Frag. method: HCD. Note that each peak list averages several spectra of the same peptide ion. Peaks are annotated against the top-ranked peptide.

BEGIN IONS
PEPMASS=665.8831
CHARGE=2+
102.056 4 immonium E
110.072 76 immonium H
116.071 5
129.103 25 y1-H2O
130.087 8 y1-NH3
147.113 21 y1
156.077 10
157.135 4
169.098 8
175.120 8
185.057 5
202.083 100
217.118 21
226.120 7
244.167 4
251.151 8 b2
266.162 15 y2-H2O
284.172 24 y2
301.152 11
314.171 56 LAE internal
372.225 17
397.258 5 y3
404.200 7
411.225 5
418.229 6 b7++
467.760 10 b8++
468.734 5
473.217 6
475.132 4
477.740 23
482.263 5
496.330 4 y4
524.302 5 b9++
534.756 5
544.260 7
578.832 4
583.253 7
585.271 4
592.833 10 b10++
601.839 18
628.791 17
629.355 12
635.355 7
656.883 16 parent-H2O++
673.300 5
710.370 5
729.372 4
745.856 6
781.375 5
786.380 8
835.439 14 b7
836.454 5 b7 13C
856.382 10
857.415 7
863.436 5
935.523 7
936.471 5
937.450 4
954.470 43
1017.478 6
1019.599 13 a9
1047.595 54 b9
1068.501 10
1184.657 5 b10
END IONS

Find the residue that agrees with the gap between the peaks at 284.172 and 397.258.
That is a gap of 113.086, so it matches leucine or isoleucine (L/I) (residue mass 113.084).

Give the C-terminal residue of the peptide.
Lysine, written K.

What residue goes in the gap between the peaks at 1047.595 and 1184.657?
With a residue mass of 137.059, histidine (H) matches the gap of 137.062.

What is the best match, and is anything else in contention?
LHDRLAEVLHK
Confidence in the match: firm, 99%
Could also be: none close

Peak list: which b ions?
b2, b7, b8, b9 and b10.